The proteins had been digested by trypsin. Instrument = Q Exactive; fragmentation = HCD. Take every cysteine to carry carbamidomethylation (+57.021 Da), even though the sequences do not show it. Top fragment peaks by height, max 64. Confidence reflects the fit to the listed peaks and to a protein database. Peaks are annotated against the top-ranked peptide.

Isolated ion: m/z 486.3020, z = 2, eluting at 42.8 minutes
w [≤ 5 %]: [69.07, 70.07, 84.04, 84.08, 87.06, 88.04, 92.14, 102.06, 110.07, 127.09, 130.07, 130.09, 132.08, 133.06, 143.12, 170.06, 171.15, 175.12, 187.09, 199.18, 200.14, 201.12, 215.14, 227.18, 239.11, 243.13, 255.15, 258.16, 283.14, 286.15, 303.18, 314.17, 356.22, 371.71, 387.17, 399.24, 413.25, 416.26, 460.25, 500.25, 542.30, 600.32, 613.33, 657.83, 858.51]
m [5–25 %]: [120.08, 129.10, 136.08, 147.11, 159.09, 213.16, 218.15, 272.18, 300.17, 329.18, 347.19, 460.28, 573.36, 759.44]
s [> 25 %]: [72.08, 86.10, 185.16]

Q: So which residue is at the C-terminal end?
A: It is lysine (K).

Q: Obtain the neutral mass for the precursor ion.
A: 970.589 Da; that is (m/z − 1.00728) times 2.

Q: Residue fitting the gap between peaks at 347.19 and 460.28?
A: The residue matching the gap of 113.09 is leucine or isoleucine (L/I), residue mass 113.08.

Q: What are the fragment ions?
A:
147.11 → y1
218.15 → y2
347.19 → y3
460.28 → y4
573.36 → y5
759.44 → y6
858.51 → y7
213.16 → b2
399.24 → b3
129.10 → y1-H2O
130.09 → y1-NH3
200.14 → y2-H2O
201.12 → y2-NH3
329.18 → y3-H2O
371.71 → y6-NH3 2+
185.16 → a2
199.18 → internal-LI-CO
215.14 → internal-IE-CO
227.18 → internal-LI
243.13 → internal-IE
258.16 → internal-VW-CO
272.18 → internal-WL-CO
286.15 → internal-VW
300.17 → internal-WL
314.17 → internal-IEA
356.22 → internal-LIE
413.25 → internal-WLI
542.30 → internal-WLIE
72.08 → imm(V)
84.04 → imm(E-H2O)
84.08 → imm(K-NH3)
86.10 → imm(L/I)
102.06 → imm(E)
159.09 → imm(W)

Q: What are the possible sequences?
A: IVWLIEAK
Assignment confidence: 99%
Could also be: none

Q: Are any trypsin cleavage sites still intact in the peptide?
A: It has none.

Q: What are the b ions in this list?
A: b2 and b3.

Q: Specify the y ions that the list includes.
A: y1, y2, y3, y4, y5, y6 and y7.

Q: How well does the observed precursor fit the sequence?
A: Against the calculated m/z of 486.2999, the error is +4.4 ppm.